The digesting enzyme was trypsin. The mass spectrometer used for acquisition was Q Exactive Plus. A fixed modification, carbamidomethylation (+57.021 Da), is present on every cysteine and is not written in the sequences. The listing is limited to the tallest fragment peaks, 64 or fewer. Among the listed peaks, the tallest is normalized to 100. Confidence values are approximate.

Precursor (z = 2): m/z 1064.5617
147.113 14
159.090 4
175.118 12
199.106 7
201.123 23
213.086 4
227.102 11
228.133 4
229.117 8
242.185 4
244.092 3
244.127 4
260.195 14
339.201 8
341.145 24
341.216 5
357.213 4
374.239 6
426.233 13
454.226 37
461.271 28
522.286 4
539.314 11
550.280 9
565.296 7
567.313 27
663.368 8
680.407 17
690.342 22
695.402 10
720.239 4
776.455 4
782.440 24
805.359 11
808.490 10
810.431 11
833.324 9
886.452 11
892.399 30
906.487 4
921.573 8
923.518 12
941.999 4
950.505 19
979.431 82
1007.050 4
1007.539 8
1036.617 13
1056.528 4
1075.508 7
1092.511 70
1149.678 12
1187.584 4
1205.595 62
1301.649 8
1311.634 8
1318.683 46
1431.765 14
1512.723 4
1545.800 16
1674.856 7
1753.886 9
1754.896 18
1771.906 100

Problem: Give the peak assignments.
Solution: {"y1": 147.113, "internal PE-28": 199.106, "a2": 201.123, "internal PE": 227.102, "internal NL": 228.133, "b2": 229.117, "y2-18": 242.185, "internal EN": 244.092, "y2": 260.195, "b3-18": 339.201, "internal PEN": 341.145, "internal NLL": 341.216, "b3": 357.213, "y3": 374.239, "internal PENL": 454.226, "y4": 461.271, "b5-18": 565.296, "internal PENLL": 567.313, "y6": 690.342, "a7": 782.440, "y7": 805.359, "b7": 810.431, "y16^2+": 886.452, "y8": 892.399, "b8-17": 906.487, "b8": 923.518, "y17-17^2+": 941.999, "y17^2+": 950.505, "y9": 979.431, "y18^2+": 1007.050, "b9": 1036.617, "y10-17": 1075.508, "y10": 1092.511, "b10": 1149.678, "y11-18": 1187.584, "y11": 1205.595, "y12-17": 1301.649, "y12": 1318.683, "y13": 1431.765, "y14": 1545.800, "y15": 1674.856, "y16-18": 1753.886, "b16": 1754.896, "y16": 1771.906}

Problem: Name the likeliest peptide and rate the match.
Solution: DLKPENLLLLSSDNDSNIK
Conf.: 0.99
Alternatives: none

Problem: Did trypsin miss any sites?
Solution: No missed sites.